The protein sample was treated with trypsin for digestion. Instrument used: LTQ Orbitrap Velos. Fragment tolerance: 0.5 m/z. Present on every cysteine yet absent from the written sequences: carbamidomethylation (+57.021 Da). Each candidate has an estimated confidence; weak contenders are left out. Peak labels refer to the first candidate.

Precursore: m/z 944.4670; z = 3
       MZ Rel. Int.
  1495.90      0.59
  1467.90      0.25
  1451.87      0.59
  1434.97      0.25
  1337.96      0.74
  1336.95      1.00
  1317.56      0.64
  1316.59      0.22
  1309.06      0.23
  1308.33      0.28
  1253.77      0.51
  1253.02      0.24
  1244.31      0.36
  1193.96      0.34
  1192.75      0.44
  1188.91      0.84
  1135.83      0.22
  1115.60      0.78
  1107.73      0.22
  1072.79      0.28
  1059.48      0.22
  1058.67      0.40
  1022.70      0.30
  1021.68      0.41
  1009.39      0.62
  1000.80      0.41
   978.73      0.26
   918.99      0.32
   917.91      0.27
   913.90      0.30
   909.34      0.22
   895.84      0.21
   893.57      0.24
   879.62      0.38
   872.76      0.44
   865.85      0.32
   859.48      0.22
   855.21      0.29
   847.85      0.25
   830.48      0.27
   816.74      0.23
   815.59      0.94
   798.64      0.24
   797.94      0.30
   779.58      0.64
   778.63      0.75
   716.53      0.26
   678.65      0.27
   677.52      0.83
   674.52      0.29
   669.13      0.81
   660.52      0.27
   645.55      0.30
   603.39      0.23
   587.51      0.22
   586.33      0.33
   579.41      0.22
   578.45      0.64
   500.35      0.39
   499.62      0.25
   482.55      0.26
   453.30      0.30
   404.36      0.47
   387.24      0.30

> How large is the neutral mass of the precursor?
2830.379 Da, found by subtracting 1.00728 from the m/z and multiplying the difference by 3.

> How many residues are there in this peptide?
It has 24 residues.

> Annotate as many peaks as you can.
y4 at 578.45, y4 isotope at 579.41, b5 at 603.39, y12^2+ at 669.13, y5 at 677.52, y5 isotope at 678.65, b6 at 716.53, y6 at 778.63, b7-NH3 at 798.64, b7 at 815.59, b7 isotope at 816.74, y15^2+ at 847.85, b8 at 978.73, y17^2+ at 1009.39, y8 at 1021.68, y8 isotope at 1022.70, y18^2+ at 1058.67, y9 at 1135.83, y20^2+ at 1188.91, y10 at 1192.75, y21^2+ at 1253.02, y22^2+ at 1316.59, y13 at 1451.87, b12 at 1495.90

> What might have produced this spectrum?
AKQQFLVYCEIDGSGNGWTVFQKR
Reliability: confident

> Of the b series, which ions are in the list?
b5, b6, b7, b8 and b12.